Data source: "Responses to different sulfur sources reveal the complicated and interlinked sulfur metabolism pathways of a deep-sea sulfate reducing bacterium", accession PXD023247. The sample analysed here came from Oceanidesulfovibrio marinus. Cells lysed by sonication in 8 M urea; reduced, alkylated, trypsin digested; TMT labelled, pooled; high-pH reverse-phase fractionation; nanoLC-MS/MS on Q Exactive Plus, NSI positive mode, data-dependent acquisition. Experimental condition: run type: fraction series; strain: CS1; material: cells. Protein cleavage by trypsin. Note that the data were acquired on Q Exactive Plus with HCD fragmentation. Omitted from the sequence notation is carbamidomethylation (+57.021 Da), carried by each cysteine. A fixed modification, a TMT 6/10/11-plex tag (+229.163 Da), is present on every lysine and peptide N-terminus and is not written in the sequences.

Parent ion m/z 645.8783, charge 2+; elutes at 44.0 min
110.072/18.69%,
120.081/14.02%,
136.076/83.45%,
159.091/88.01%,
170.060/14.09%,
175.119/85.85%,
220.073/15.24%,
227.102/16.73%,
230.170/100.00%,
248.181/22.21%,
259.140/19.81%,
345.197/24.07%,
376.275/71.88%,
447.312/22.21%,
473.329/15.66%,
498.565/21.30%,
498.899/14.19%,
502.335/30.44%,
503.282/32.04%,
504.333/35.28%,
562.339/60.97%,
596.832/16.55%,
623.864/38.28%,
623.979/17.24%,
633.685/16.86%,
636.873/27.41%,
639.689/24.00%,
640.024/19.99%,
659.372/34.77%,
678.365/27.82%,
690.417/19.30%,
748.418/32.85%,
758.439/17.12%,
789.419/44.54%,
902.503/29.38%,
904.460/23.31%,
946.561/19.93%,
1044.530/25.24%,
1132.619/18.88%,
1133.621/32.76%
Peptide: DTLTELLTR (0.99)
Molecular formula: C53[13C]4H100N13[15N]O19
Precursor error: +2.1 ppm
Cleavages seen: 4 of 8
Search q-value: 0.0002
Stretches of unproven order: T2-E5, L7-T8
Fragment ions:
ion	m/z
y1	175.12
cleaved tag	230.17
y2-NH3	259.14
b1	345.20
y4	502.34
parent-H2O++	636.87
b5	789.42
b6	902.50
y8	946.56